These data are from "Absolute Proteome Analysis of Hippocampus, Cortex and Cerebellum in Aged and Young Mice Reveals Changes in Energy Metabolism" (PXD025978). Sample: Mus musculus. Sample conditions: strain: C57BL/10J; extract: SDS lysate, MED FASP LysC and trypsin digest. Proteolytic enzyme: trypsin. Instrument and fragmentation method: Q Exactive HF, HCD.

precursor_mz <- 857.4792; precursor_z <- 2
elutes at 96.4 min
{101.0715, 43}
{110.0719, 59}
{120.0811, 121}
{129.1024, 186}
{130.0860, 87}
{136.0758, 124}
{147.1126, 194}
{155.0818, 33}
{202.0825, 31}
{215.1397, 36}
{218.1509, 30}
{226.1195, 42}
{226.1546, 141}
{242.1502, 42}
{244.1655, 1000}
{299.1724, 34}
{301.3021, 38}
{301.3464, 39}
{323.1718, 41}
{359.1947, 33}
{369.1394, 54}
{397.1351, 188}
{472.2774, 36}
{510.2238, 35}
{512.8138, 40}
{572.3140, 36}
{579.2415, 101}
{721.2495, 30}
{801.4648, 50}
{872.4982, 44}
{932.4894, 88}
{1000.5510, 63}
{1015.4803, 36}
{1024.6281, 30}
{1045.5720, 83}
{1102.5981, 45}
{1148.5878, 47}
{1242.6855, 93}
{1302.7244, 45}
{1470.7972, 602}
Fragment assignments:
147.11 y1 +K
244.17 y2 +P
359.19 y3 +D
472.28 y4 +L
801.46 b7
872.50 b8 +A
1000.55 b9 +Q
1242.69 b11 +LE
1470.80 b13 +LD
129.10 y1-H2O
130.09 y1-NH3
226.15 y2-H2O
242.15 internal QL
101.07 Imm-Q
120.08 Imm-F
Hits:
  AAFRELIAQLELDPK (confidence 99%)
Molecular formula: C78H128N20O23; Monoisotopic mass: 1712.9461 Da; Protein: Ephexin-1 (Ngef, Q8CHT1); Protein positions: 385-399; Taxon: Mus musculus; Neutral mass: 1712.944 Da; Order not shown by the fragments: A1-I7, L10-E11